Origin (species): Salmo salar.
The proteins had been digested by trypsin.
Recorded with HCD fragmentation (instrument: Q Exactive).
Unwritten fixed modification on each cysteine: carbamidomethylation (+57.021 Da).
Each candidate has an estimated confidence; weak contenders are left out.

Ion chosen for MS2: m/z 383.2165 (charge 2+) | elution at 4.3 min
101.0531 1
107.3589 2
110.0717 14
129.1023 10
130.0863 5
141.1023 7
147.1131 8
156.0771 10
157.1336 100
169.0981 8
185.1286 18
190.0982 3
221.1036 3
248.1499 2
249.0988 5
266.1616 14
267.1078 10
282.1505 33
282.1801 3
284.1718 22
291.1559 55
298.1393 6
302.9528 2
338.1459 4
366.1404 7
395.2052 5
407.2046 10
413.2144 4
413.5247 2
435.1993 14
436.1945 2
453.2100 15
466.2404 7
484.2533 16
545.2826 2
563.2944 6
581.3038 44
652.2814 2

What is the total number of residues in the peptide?
It contains 7 residues.

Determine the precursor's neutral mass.
That works out to 764.418 Da: (m/z − 1.00728) × 2.

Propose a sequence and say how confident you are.
AIPAEHK
Confidence in the match: 99%

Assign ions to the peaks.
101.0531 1 n/a
107.3589 2 n/a
110.0717 14 Imm-H
129.1023 10 y1-H2O
130.0863 5 y1-NH3
141.1023 7 PA-CO internal
147.1131 8 y1
156.0771 10 n/a
157.1336 100 a2
169.0981 8 PA internal
185.1286 18 b2
190.0982 3 n/a
221.1036 3 n/a
248.1499 2 n/a
249.0988 5 EH-H2O internal
266.1616 14 y2-H2O
267.1078 10 EH internal
282.1505 33 y5-H2O++
282.1801 3 b3
284.1718 22 y2
291.1559 55 y5++
298.1393 6 PAE internal
302.9528 2 n/a
338.1459 4 AEH internal
366.1404 7 n/a
395.2052 5 y3-H2O
407.2046 10 n/a
413.2144 4 y3
413.5247 2 n/a
435.1993 14 PAEH internal
436.1945 2 n/a
453.2100 15 n/a
466.2404 7 y4-H2O
484.2533 16 y4
545.2826 2 n/a
563.2944 6 y5-H2O
581.3038 44 y5
652.2814 2 n/a

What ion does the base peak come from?
The peak at m/z 157.1336 is a2: the first 2 residues (AI), charge 1+, minus CO.

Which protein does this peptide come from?
Hemopexin (hpxa, A0A1S3PQV6), residues 432 to 438.

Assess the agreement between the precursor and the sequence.
The expected m/z is 383.2163, making the error +0.5 ppm.

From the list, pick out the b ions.
b2 and b3.